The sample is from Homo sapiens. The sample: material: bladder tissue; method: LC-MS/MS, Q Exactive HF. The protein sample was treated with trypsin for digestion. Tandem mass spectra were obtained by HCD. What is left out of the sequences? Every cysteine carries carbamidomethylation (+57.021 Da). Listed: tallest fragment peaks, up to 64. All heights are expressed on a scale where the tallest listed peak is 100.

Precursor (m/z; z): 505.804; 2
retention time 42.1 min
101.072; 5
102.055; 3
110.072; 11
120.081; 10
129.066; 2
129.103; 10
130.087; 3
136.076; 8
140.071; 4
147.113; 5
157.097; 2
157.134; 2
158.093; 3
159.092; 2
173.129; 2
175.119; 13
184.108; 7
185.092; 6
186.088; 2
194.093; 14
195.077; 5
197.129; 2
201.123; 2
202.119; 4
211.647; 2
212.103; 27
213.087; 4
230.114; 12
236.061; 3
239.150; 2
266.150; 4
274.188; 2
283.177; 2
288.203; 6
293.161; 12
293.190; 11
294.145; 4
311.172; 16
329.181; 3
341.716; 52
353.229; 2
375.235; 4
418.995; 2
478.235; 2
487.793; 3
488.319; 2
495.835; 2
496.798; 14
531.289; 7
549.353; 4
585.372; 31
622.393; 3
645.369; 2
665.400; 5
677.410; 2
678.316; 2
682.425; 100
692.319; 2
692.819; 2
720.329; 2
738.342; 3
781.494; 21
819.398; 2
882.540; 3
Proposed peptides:
1. QTVPPLTVR (almost certain, 99%)
Mods: none
Elemental formula: C45H79N13O13
Source protein: PWWP domain-containing protein 2B (PWWP2B, Q6NUJ5)
Order not fixed by the main ion series: none
Assigned peaks:
101.072; 5 [a1]
102.055; 3 [none]
110.072; 11 [none]
120.081; 10 [none]
129.066; 2 [none]
129.103; 10 [none]
130.087; 3 [none]
136.076; 8 [none]
140.071; 4 [none]
147.113; 5 [none]
157.097; 2 [none]
157.134; 2 [none]
158.093; 3 [y1-17]
159.092; 2 [none]
173.129; 2 [int TV-28]
175.119; 13 [y1]
184.108; 7 [none]
185.092; 6 [none]
186.088; 2 [none]
194.093; 14 [none]
195.077; 5 [none]
197.129; 2 [int VP]
201.123; 2 [int TV]
202.119; 4 [a2]
211.647; 2 [none]
212.103; 27 [b2-18]
213.087; 4 [b2-17]
230.114; 12 [b2]
236.061; 3 [none]
239.150; 2 [none]
266.150; 4 [none]
274.188; 2 [y2]
283.177; 2 [none]
288.203; 6 [none]
293.161; 12 [none]
293.190; 11 [y5^2]
294.145; 4 [none]
311.172; 16 [b3-18]
329.181; 3 [b3]
341.716; 52 [y6^2]
353.229; 2 [none]
375.235; 4 [y3]
418.995; 2 [none]
478.235; 2 [none]
487.793; 3 [none]
488.319; 2 [y4]
495.835; 2 [none]
496.798; 14 [parent-18^2]
531.289; 7 [none]
549.353; 4 [none]
585.372; 31 [y5]
622.393; 3 [none]
645.369; 2 [none]
665.400; 5 [y6-17]
677.410; 2 [none]
678.316; 2 [none]
682.425; 100 [y6]
692.319; 2 [none]
692.819; 2 [none]
720.329; 2 [none]
738.342; 3 [none]
781.494; 21 [y7]
819.398; 2 [none]
882.540; 3 [y8]